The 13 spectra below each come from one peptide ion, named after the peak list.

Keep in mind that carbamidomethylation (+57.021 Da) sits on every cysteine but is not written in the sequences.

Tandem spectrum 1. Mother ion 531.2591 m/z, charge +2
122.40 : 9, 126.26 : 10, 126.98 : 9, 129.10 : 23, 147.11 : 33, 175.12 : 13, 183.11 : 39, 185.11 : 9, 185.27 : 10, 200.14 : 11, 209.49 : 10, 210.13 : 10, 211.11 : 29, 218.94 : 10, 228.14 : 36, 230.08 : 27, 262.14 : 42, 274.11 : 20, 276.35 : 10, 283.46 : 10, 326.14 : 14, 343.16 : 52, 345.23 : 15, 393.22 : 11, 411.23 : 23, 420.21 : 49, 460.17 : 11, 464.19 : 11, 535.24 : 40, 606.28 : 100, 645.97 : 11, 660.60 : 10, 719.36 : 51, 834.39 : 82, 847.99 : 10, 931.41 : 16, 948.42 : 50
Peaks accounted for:
y1+: 147.11
y2+: 262.14
y4+: 420.21
y5+: 535.24
y6+: 606.28
y7+: 719.36
y8+: 834.39
b2+: 228.14
b3+: 343.16
y1-H2O+: 129.10
y9-NH3+: 931.41
b2-H2O+: 210.13
b2-NH3+: 211.11
b3-NH3+: 326.14
a2+: 200.14
int(ND): 230.08
int(ADS): 274.11
Leading candidate: LNDLADSADK
Assignment confidence: very high, 99%
Calculated mass: 1060.5037 Da
Matched intensity: 69%
Protein match: Ankyrin-1-like isoform X1 (LOC113497879, A0A7E5VYS0)

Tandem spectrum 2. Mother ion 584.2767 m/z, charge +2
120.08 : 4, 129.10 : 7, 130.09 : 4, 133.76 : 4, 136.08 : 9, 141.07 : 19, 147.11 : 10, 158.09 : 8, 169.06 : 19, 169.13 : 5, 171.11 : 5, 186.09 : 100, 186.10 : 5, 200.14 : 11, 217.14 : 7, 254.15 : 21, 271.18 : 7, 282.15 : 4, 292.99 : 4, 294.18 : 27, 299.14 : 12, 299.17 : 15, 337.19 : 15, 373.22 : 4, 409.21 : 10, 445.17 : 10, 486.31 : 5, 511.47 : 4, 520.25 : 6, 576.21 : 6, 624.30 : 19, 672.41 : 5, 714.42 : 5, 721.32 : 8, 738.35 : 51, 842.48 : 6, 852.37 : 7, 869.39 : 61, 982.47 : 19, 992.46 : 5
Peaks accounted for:
y1+: 147.11
y2+: 294.18
y3+: 409.21
y5+: 624.30
y6+: 738.35
y7+: 869.39
y8+: 982.47
b2+: 186.09
b3+: 299.17
y1-H2O+: 129.10
y1-NH3+: 130.09
y4-NH3+: 520.25
y6-NH3+: 721.32
y7-NH3+: 852.37
b2-NH3+: 169.06
b3-NH3+: 282.15
a2+: 158.09
a3+: 271.18
int(NSQD): 445.17
imm F: 120.08
Leading candidate: ANIMNSQDFK
Assignment confidence: very high, 99%
Calculated mass: 1166.5390 Da
Matched intensity: 72%
Protein match: Conserved oligomeric Golgi complex subunit 5 (LOC113493798, A0A7E5VH32)

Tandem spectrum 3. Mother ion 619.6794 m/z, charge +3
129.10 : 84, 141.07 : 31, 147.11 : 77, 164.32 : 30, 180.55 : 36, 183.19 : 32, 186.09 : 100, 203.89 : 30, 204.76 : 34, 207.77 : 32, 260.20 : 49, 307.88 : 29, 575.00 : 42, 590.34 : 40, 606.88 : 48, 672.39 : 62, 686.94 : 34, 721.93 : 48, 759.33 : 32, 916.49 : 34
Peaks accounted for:
y1+: 147.11
y2+: 260.20
y10++: 606.88
y11++: 672.39
y12++: 721.93
b2+: 186.09
y1-H2O+: 129.10
Leading candidate: ANTGAVMDQLDRLVLLK
Assignment confidence: high, 90%
Calculated mass: 1856.0190 Da
Matched intensity: 52%
Protein match: Exocyst complex component 2 (LOC113492860, A0A7E5VDK1)

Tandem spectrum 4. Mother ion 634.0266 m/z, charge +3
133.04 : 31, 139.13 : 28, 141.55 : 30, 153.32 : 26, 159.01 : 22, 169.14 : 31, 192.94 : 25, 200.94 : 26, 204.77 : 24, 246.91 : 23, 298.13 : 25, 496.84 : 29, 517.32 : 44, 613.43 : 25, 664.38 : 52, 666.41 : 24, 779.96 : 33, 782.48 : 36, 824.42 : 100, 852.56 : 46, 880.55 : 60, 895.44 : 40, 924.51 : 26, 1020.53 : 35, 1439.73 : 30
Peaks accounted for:
y5+: 517.32
y6+: 664.38
y7+: 824.42
y9+: 1020.53
b8+: 880.55
a8+: 852.56
imm C(cam): 133.04
Leading candidate: LGLLRPMVPVCFGVVSR
Assignment confidence: high, 90%
Calculated mass: 1899.0587 Da
Matched intensity: 42%
Protein match: WD repeat-containing protein 7 isoform X1 (LOC113504196, A0A7E5WN36)

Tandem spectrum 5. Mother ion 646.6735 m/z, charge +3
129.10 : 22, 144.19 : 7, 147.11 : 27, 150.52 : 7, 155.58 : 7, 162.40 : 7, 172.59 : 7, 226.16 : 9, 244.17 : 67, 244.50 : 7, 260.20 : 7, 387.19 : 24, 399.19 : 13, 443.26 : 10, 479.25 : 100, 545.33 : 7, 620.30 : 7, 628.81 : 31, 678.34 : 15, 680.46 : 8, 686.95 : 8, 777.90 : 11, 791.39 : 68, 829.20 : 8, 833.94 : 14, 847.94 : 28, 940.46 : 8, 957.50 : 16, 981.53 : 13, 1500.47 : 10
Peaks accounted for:
y1+: 147.11
y2+: 244.17
y9+: 981.53
b8+: 957.50
b8++: 479.25
b11++: 628.81
b12++: 678.34
b14++: 791.39
b15++: 847.94
y1-H2O+: 129.10
y2-H2O+: 226.16
b8-NH3+: 940.46
int(PSDV): 399.19
Leading candidate: IRDGRPFDPSDVPELPK
Assignment confidence: high, 90%
Calculated mass: 1937.0007 Da
Matched intensity: 73%
Protein match: Zinc finger protein 11-like isoform X1 (LOC113505528, A0A7E5WTC7)

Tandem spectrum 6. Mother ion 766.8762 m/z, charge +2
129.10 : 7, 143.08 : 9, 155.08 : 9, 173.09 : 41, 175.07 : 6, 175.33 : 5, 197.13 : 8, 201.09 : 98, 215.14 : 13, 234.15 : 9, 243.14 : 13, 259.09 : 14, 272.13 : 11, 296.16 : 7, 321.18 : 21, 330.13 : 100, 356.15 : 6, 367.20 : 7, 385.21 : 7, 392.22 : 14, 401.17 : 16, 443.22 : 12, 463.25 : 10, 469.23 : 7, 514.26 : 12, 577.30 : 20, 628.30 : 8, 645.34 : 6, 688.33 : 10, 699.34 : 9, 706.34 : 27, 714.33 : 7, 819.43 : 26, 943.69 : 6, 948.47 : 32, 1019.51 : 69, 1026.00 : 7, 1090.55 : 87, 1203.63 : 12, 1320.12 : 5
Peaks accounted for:
y2+: 234.15
y3+: 321.18
y4+: 392.22
y5+: 463.25
y6+: 577.30
y7+: 706.34
y8+: 819.43
y9+: 948.47
y10+: 1019.51
y11+: 1090.55
y12+: 1203.63
b2+: 201.09
b3+: 330.13
b4+: 443.22
b5+: 514.26
b7+: 714.33
y1-H2O+: 129.10
y7-H2O+: 688.33
a2+: 173.09
int(AA): 143.08
int(SS): 175.07
int(EI-CO): 215.14
int(EI): 243.14
int(EE): 259.09
int(AAE): 272.13
int(EIAA): 385.21
Leading candidate: AEEIAAEIENAASSK
Assignment confidence: very high, 99%
Calculated mass: 1531.7366 Da
Matched intensity: 87%
Protein match: Ataxin-2-like protein (LOC113495904, A0A7E5VQT9)

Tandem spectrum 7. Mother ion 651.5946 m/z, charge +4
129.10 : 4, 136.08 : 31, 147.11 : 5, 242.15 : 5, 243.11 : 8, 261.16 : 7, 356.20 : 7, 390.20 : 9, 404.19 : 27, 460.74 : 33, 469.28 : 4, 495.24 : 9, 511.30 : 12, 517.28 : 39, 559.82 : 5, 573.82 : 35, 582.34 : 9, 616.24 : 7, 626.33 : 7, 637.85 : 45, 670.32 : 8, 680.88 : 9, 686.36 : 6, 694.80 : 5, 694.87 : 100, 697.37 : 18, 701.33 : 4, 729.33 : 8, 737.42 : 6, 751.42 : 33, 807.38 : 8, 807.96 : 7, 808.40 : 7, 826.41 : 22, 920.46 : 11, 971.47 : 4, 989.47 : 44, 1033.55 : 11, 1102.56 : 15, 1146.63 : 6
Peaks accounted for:
y1+: 147.11
y2+: 261.16
y4+: 511.30
y5+: 626.33
y6+: 697.37
y7+: 826.41
y8+: 989.47
y8++: 495.24
y9+: 1102.56
b6+: 670.32
b7+: 807.38
b7++: 404.19
b8+: 920.46
b8++: 460.74
b9+: 1033.55
b9++: 517.28
b10+: 1146.63
b10++: 573.82
b11++: 637.85
b12++: 694.87
b13++: 751.42
b14++: 807.96
y1-H2O+: 129.10
y7-H2O+: 808.40
y8-H2O+: 971.47
b12-NH3++: 686.36
int(LQ): 242.15
int(QN): 243.11
int(LQN): 356.20
int(LLQN): 469.28
imm Y: 136.08
Leading candidate: [-17.0265]-QRVDSTHLLLQNLLYEADHLNK
Assignment confidence: very high, 99%
Calculated mass: 2602.3503 Da
Matched intensity: 90%
Protein match: THO complex subunit 5 homolog (LOC113499002, A0A7E5W3A9)

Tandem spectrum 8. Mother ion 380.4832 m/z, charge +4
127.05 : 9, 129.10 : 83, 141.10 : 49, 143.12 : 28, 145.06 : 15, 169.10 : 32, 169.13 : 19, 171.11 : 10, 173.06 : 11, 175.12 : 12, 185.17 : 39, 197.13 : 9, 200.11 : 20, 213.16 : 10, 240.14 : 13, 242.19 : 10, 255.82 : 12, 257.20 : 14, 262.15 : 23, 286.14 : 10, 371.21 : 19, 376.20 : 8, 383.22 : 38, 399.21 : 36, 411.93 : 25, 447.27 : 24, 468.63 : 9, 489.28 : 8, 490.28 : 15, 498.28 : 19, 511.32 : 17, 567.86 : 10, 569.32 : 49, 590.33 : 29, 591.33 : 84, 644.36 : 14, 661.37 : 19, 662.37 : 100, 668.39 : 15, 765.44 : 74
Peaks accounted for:
y1+: 175.12
y2+: 262.15
y3+: 399.21
y3++: 200.11
y4+: 498.28
y5+: 569.32
y6+: 668.39
y7+: 765.44
y7++: 383.22
y7+++: 255.82
y8++: 447.27
y10++: 567.86
y11+++: 411.93
y13+++: 468.63
b2+: 173.06
b3+: 286.14
a2+: 145.06
int(GL-CO): 143.12
int(PV-CO): 169.13
int(GL): 171.11
int(LV-CO): 185.17
int(PV): 197.13
int(LV): 213.16
int(IK): 242.19
int(KK): 257.20
int(PVAVHS): 591.33
Leading candidate: DGLVIKKPVAVHSR
Assignment confidence: very high, 99%
Calculated mass: 1517.9042 Da
Matched intensity: 60%
Protein match: Ribosomal protein L19 (LOC113496638, A0A7E5VTX2)

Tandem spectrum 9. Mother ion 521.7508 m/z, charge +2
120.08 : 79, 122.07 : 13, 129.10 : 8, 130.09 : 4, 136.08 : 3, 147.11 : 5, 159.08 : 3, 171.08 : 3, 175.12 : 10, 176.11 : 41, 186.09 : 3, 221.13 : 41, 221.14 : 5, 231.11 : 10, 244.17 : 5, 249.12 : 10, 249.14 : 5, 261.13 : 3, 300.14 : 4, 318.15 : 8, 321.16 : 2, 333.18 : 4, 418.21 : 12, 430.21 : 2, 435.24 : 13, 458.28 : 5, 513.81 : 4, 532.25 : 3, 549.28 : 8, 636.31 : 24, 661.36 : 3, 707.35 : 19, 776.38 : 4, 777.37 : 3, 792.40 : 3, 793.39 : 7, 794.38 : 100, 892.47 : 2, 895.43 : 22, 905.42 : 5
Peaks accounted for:
y1+: 175.12
y3+: 435.24
y4+: 549.28
y5+: 636.31
y6+: 707.35
y7+: 794.38
y8+: 895.43
b2+: 249.12
y2-NH3+: 321.16
y3-NH3+: 418.21
y4-NH3+: 532.25
y7-H2O+: 776.38
b2-H2O+: 231.11
b3-H2O+: 318.15
a2+: 221.13
int(SA): 159.08
int(PY): 261.13
imm F: 120.08
imm Y: 136.08
Leading candidate: FTSASNPYR
Assignment confidence: very high, 99%
Calculated mass: 1041.4880 Da
Matched intensity: 73%
Protein match: Small ribosomal subunit protein mS29 (LOC113496668, A0A7E5VUE2)

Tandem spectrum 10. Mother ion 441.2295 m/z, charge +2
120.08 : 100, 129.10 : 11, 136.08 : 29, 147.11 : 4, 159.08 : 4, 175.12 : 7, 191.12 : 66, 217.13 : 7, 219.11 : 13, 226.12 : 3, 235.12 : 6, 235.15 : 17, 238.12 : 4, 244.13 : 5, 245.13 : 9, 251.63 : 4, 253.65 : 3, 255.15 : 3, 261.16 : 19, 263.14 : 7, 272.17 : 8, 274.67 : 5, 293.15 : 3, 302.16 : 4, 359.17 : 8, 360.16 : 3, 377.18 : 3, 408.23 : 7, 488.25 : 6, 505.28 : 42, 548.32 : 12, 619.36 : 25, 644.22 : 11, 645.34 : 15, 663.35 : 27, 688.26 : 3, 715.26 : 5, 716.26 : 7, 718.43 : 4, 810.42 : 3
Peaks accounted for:
y1+: 147.11
y2+: 261.16
y3+: 408.23
y4+: 505.28
y6+: 663.35
y7+: 810.42
b2+: 219.11
b4+: 377.18
y1-H2O+: 129.10
y2-NH3+: 244.13
y4-NH3+: 488.25
y6-H2O+: 645.34
b4-H2O+: 359.17
a2+: 191.12
int(GT): 159.08
int(PF-CO): 217.13
int(PF): 245.13
imm F: 120.08
Leading candidate: AFGTPFNK
Assignment confidence: very high, 99%
Calculated mass: 880.4443 Da
Matched intensity: 67%
Protein match: BAG domain-containing protein Samui isoform X1 (LOC113494748, A0A7E5VL35)

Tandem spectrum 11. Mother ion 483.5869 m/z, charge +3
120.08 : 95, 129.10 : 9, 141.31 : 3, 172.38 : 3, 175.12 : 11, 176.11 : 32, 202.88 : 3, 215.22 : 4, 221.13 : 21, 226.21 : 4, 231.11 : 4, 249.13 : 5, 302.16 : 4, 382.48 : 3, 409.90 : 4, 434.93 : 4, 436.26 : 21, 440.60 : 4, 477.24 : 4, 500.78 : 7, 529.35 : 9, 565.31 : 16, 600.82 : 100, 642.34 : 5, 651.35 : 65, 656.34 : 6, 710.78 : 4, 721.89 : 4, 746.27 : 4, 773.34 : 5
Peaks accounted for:
y1+: 175.12
y4+: 529.35
y7++: 436.26
y8++: 500.78
y9++: 565.31
y10++: 600.82
y11++: 651.35
b2+: 249.13
y11-H2O++: 642.34
b2-H2O+: 231.11
b3-H2O+: 302.16
a2+: 221.13
imm F: 120.08
Leading candidate: FTAEEARDLIQR
Assignment confidence: very high, 99%
Calculated mass: 1447.7419 Da
Matched intensity: 78%
Protein match: Pre-mRNA-processing-splicing factor 8 (LOC113502029, A0A7E5WFK0)

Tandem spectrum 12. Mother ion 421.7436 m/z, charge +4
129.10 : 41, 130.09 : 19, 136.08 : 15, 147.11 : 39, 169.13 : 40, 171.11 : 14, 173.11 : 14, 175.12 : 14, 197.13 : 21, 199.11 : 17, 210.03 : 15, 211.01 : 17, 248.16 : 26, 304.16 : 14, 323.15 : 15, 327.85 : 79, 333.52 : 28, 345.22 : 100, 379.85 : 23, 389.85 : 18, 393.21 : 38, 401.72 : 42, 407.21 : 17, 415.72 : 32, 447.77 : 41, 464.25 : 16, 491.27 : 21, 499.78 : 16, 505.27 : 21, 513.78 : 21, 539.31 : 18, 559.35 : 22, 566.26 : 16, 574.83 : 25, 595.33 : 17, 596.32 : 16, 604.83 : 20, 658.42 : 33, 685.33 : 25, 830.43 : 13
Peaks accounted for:
y1+: 147.11
y2+: 248.16
y3+: 345.22
y3++: 173.11
y5+: 559.35
y6+: 658.42
b7+: 830.43
b7++: 415.72
b8++: 464.25
b9++: 513.78
y1-H2O+: 129.10
y1-NH3+: 130.09
b4-NH3+: 491.27
b7-NH3++: 407.21
b9-NH3++: 505.27
b11-H2O++: 604.83
int(HGQ): 323.15
Leading candidate: KEIHGQHPVVTLPTK
Assignment confidence: very high, 99%
Calculated mass: 1682.9468 Da
Matched intensity: 45%
Protein match: Cleavage and polyadenylation specificity factor subunit 6 (LOC113500207, A0A7E5W943)

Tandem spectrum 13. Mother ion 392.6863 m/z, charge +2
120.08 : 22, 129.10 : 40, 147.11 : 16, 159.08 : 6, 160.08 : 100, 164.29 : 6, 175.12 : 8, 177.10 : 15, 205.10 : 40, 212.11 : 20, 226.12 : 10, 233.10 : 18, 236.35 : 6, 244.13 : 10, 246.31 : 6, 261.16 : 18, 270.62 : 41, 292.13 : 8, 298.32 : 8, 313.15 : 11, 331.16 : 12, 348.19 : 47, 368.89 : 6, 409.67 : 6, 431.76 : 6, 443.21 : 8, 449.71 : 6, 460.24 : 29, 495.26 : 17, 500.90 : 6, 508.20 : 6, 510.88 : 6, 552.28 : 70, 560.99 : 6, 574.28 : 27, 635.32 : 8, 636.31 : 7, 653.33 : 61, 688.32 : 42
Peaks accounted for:
y1+: 147.11
y2+: 261.16
y3+: 348.19
y4+: 495.26
y5+: 552.28
y6+: 653.33
b2+: 233.10
y1-H2O+: 129.10
y2-NH3+: 244.13
y3-NH3+: 331.16
y6-H2O+: 635.32
y6-NH3+: 636.31
a2+: 205.10
int(TG): 159.08
int(GFS): 292.13
imm F: 120.08
Leading candidate: MTGFSNK
Assignment confidence: very high, 99%
Calculated mass: 783.3585 Da
Matched intensity: 51%
Protein match: Large ribosomal subunit protein uL13 (LOC113507777, A0A7E5X019)

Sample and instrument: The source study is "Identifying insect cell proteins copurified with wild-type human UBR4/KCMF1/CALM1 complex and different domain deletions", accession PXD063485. The sample derives from Trichoplusia ni. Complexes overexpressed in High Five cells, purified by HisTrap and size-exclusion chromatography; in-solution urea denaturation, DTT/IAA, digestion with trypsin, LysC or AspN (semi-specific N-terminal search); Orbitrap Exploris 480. Sample conditions: strain: High Five cells; material: purified recombinant human UBR4/KCMF1/CALM1 complex with copurified insect proteins; extract: HisTrap affinity and size-exclusion purification. The sample was digested using trypsin. MS/MS on Orbitrap Exploris 480, fragmentation by HCD.